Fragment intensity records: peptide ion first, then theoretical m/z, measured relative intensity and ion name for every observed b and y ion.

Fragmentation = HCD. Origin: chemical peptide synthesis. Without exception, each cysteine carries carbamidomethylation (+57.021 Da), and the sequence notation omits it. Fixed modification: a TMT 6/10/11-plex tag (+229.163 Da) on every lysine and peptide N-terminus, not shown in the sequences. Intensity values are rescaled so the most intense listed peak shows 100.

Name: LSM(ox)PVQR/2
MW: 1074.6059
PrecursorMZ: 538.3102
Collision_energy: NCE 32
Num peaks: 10
175.119 100 y1
303.178 7 y2
343.254 47 b1
430.286 25 b2
499.299 42 y4
577.322 64 b3
646.334 4 y5
733.366 27 y6
773.443 33 b5
901.501 22 b6

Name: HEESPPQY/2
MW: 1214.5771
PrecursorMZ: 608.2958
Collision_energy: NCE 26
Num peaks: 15
182.081 4 y1
310.140 2 y2
356.677 7 b4²⁺
367.229 3 b1
405.203 29 b5²⁺
407.193 16 y3
453.730 9 b6²⁺
496.272 4 b2
504.245 56 y4
517.759 40 b7²⁺
591.277 5 y5
625.314 17 b3
712.346 100 b4
809.399 8 b5
1034.510 10 b7

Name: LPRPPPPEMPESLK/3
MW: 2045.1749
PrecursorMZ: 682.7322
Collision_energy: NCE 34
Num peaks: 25
298.708 12 b3²⁺
343.254 54 b1
376.276 53 y1
395.760 5 b5²⁺
401.747 28 y5²⁺
444.287 22 b6²⁺
489.360 20 y2
557.335 80 b8²⁺
576.392 41 y3
596.408 19 b3
622.855 46 b9²⁺
628.842 20 y9²⁺
677.368 15 y10²⁺
705.434 28 y4
725.894 29 y11²⁺
735.902 27 b11²⁺
779.418 14 b12²⁺
802.487 100 y5
852.471 68 y13²⁺
933.528 19 y6
1113.662 29 b8
1159.623 13 y8
1244.702 22 b9
1256.676 7 y9
1450.781 4 y11

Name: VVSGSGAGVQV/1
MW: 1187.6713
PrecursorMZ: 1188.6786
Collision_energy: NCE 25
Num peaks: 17
246.145 4 y2
329.239 23 b1
402.235 1 y4
428.307 38 b2
515.339 25 b3
530.293 2 y6
572.361 16 b4
617.325 2 y7
659.393 30 b5
674.347 4 y8
716.414 20 b6
761.379 9 y9
787.451 49 b7
844.473 35 b8
860.447 13 y10
943.541 100 b9
1071.600 58 b10

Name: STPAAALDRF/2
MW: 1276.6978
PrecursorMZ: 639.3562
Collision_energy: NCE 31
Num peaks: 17
166.086 7 y1
317.202 32 b1
322.187 100 y2
418.250 50 b2
437.214 3 y3
550.298 3 y4
556.817 59 b9²⁺
586.340 13 b4
621.336 13 y5
657.377 27 b5
692.373 3 y6
728.414 38 b6
763.410 3 y7
841.498 11 b7
860.462 39 y8
956.525 41 b8
961.510 12 y9

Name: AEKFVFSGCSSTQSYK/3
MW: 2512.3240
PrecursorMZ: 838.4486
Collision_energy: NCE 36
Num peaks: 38
301.207 18 b1
376.276 88 y1
377.718 1 y4²⁺
394.258 20 b3²⁺
430.250 23 b2
467.792 57 b4²⁺
517.326 89 b5²⁺
539.339 57 y2
590.860 57 b6²⁺
626.371 100 y3
634.376 38 b7²⁺
662.887 23 b8²⁺
742.902 41 b9²⁺
754.430 47 y4
786.418 33 b10²⁺
787.508 9 b3
829.934 38 b11²⁺
855.477 39 y5
880.458 19 b12²⁺
934.576 21 b4
942.509 37 y6
944.487 22 b13²⁺
988.003 10 b14²⁺
1029.541 32 y7
1033.645 22 b5
1042.548 9 y14²⁺
1069.535 2 b15²⁺
1107.069 8 y15²⁺
1189.572 12 y8
1246.594 23 y9
1267.745 8 b7
1333.625 28 y10
1480.694 22 y11
1484.797 4 b9
1579.762 8 y12
1658.861 2 b11
1726.831 3 y13
1759.909 2 b12

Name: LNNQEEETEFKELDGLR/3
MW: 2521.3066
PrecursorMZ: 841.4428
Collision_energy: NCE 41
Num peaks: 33
175.119 41 y1
288.203 2 y2
343.254 21 b1
345.224 100 y3
457.297 17 b2
460.251 5 y4
530.322 1 y7²⁺
571.340 13 b3
573.336 10 y5
603.856 4 y8²⁺
668.377 1 y9²⁺
699.399 11 b4
702.378 6 y6
718.901 3 y10²⁺
783.422 3 y11²⁺
828.441 12 b5
847.944 1 y12²⁺
910.975 1 b11²⁺
912.465 2 y13²⁺
957.484 8 b6
975.496 3 b12²⁺
976.494 1 y14²⁺
1059.636 2 y7
1086.526 5 b7
1089.552 3 b14²⁺
1090.537 2 y16²⁺
1174.605 2 b16²⁺
1187.574 2 b8
1206.704 3 y8
1316.617 3 b9
1335.747 1 y9
1436.795 2 y10
1463.685 1 b10

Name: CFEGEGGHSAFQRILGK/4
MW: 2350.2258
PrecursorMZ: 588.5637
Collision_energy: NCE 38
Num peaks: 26
376.276 9 y1
390.201 13 b1
408.287 2 y5²⁺
433.297 16 y2
462.612 18 y10³⁺
481.619 3 y11³⁺
500.626 8 y12³⁺
537.269 13 b2
545.850 11 y7²⁺
546.381 12 y3
552.242 8 b8²⁺
562.648 4 y14³⁺
581.369 33 y8²⁺
595.759 6 b9²⁺
624.885 100 y9²⁺
631.277 3 b10²⁺
659.465 7 y4
666.312 16 b3
693.414 12 y10²⁺
721.925 8 y11²⁺
723.333 18 b4
750.436 17 y12²⁺
843.468 8 y14²⁺
852.376 12 b5
909.397 8 b6
966.419 22 b7

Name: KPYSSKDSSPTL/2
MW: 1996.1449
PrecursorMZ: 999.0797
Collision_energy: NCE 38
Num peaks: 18
233.150 4 y2
330.202 10 y3
417.234 2 y4
587.428 100 b1
684.481 1 b2
689.937 7 b6²⁺
705.869 1 y11²⁺
747.450 82 b7²⁺
790.966 14 b8²⁺
834.482 34 b9²⁺
847.544 6 b3
933.532 9 b11²⁺
934.576 3 b4
976.551 6 y7
1021.608 1 b5
1063.583 7 y8
1150.615 6 y9
1410.731 35 y11

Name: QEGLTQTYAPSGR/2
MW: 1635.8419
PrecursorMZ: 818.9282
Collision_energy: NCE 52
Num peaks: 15
175.119 57 y1
232.140 15 y2
319.172 5 y3
358.229 71 b1
416.225 26 y4
440.220 2 y8²⁺
487.271 70 b2
544.293 100 b3
650.326 16 y6
657.377 45 b4
751.373 3 y7
758.425 16 b5
879.432 1 y8
886.483 8 b6
987.531 1 b7

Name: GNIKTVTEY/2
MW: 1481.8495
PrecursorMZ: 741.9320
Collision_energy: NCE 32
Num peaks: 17
182.081 2 y1
287.192 5 b1
401.235 10 b2
412.171 1 y3
436.292 16 b4²⁺
486.816 33 b5²⁺
514.319 12 b3
536.350 72 b6²⁺
586.874 53 b7²⁺
651.395 100 b8²⁺
871.577 5 b4
969.545 10 y6
972.624 4 b5
1071.693 4 b6
1082.630 3 y7
1172.740 1 b7
1196.672 3 y8

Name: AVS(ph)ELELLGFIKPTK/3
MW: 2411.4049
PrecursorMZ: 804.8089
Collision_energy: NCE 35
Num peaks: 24
301.207 27 b1
376.276 27 y1
400.276 22 b2
466.321 24 y4²⁺
522.863 21 y5²⁺
574.376 100 y3
596.397 17 y6²⁺
624.908 34 y7²⁺
681.450 18 y8²⁺
696.317 4 b4
737.992 18 y9²⁺
802.513 14 y10²⁺
809.401 4 b5
859.055 11 y11²⁺
920.025 10 b12²⁺
923.576 14 y12²⁺
931.634 25 y4
938.443 10 b6
1044.718 10 y5
1051.527 7 b7
1164.611 2 b8
1191.786 3 y6
1248.808 14 y7
1361.892 4 y8